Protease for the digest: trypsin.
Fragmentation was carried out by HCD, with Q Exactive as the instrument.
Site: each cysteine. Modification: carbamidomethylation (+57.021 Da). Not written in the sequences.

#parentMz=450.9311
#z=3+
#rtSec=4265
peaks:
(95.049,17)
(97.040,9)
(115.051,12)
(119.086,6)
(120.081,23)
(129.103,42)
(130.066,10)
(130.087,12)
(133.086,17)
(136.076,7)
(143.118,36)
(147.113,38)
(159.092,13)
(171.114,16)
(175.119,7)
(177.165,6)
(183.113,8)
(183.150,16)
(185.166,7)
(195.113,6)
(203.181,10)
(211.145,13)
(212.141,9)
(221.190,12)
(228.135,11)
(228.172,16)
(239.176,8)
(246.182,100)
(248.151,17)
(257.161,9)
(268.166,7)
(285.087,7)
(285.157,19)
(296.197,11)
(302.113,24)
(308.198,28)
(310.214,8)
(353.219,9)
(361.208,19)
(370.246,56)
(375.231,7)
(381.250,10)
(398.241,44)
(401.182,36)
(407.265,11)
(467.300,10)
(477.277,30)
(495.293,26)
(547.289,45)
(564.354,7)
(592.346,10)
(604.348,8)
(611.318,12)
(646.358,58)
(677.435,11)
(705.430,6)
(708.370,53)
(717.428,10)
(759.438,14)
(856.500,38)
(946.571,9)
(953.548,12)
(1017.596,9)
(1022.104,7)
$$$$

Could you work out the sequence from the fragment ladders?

The uncharged mass of the precursor at m/z 450.9311 (3+) is 1349.771 Da.

y series, reading in from the C-terminus, initial value water plus a proton (19.018):
y1 147.113: +128.095 = K
y2 246.182: +99.069 = V
y3 361.208: +115.026 = D
y4 547.289: +186.081 = W
y5 646.358: +99.069 = V
y6 759.438: +113.080 = L/I
y7 856.500: +97.062 = P
y8 953.548: +97.048 = P
MH+ exceeds the last y ion by 397.23, corresponding to a gap of unknown composition

The b ladder begins at 1.007 (a proton) and is read from the N-terminus:
b 115.051: +114.044 = maybe N, or G + G
b 228.135: +113.084 = L/I
b 285.157: +57.022 = G
b 398.241: +113.084 = L/I
b 495.293: +97.052 = P
b 592.346: +97.053 = P
b 705.430: +113.084 = L/I

What the steps support is <gap 114.044>LGLPPLVWDVK; they leave the rest open. L stands for leucine or isoleucine, which have the same mass.

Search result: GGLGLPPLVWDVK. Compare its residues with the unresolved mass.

The gap of 114.044 is GG, calculated 114.043.
The peptide's calculated mass is 1349.771 Da.

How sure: almost certain, 99%
Assignments: 97.040 b2-H2O; 115.051 b2; 129.103 y1-H2O; 130.087 y1-NH3; 143.118 int(GL-CO); 147.113 y1; 159.092 immonium W; 171.114 int(GL); 183.150 int(LP-CO); 195.113 int(PP); 211.145 int(LP); 228.135 b3; 228.172 y2-H2O; 246.182 y2; 257.161 a4; 268.166 int(GLP); 285.157 b4; 302.113 int(WD); 308.198 int(LPP); 310.214 int(PLV); 361.208 y3; 370.246 a5; 381.250 int(LGLP); 398.241 b5; 401.182 int(VWD); 407.265 int(PPLV); 467.300 a6; 477.277 y8++; 495.293 b6; 547.289 y4; 564.354 a7; 592.346 b7; 611.318 int(PLVWD); 646.358 y5; 677.435 a8; 705.430 b8; 708.370 int(PPLVWD); 759.438 y6; 856.500 y7; 953.548 y8